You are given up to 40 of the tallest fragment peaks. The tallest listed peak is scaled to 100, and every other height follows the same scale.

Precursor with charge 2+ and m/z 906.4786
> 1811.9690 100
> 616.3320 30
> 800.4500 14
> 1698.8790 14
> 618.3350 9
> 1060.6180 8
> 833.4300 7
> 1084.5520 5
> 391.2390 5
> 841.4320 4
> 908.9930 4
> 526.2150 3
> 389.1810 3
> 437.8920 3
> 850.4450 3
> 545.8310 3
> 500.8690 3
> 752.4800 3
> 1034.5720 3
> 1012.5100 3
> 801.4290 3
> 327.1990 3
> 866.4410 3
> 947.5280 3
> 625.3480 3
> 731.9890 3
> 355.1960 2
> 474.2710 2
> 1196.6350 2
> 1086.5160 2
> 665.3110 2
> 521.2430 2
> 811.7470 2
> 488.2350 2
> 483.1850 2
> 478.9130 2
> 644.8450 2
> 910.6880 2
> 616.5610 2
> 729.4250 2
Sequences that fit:
- IPAGYYSLFAIPEKDK [very strong, 99%]
Mods: none | Precursor error: -4.4 ppm | Bonds covered: 8 of 15 | Protein match: DUF2911 domain-containing protein (Fjoh_4199, A5FC63) | Observed mass: 1810.943 Da | Residues the ladder does not order: A3-S7, P12-D15
Labelled peaks: 355.1960 [internal PEK]; 389.1810 [internal PAGY]; 474.2710 [y8++]; 616.3320 [y5]; 729.4250 [y6]; 800.4500 [y7]; 801.4290 [y14++]; 833.4300 [b15++]; 841.4320 [y15-NH3++]; 947.5280 [y8]; 1012.5100 [b9]; 1060.6180 [y9]; 1196.6350 [b11]; 1698.8790 [y15]; 1811.9690 [parent]

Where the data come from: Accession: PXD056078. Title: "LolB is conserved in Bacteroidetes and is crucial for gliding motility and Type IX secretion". Sample from Flavobacterium johnsoniae. Digestion enzyme: trypsin. Instrument: timsTOF Pro.